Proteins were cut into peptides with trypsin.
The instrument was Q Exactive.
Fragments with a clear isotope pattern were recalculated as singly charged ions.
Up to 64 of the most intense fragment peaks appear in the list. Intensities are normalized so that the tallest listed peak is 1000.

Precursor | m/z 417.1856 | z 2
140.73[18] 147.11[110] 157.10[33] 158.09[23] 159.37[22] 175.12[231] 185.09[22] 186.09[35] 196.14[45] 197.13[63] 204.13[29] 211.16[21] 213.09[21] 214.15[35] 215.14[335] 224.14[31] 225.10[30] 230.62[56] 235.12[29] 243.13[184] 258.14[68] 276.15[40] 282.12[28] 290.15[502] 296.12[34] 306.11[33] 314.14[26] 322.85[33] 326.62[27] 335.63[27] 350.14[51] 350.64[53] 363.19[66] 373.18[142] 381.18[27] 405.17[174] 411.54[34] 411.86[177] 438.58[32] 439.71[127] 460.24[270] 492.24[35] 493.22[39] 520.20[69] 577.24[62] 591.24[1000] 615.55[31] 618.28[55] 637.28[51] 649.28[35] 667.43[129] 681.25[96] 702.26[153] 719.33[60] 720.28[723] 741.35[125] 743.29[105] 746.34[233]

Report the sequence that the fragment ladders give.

Precursor neutral mass is 832.357 Da (m/z 417.1856, charge state 2+).

Stepping through the y ions from the C-terminus, beginning from water plus a proton (19.018):
y1 175.12: +156.10 = R
y2 290.15: +115.03 = D
y3 405.17: +115.02 = D
y4 520.20: +115.03 = D
y5 591.24: +71.04 = A
y6 720.28: +129.04 = E
MH+ minus the last y ion: 113.08 = L/I

Calculated mass 832.356 Da; matched peptide IEADDDR. Note that the steps do not separate L from I.

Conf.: confident
Peak labels:
* 158.09 = y1-NH3
* 175.12 = y1
* 215.14 = a2
* 243.13 = b2
* 290.15 = y2
* 296.12 = y5^2+
* 405.17 = y3
* 520.20 = y4
* 591.24 = y5
* 702.26 = y6-H2O
* 720.28 = y6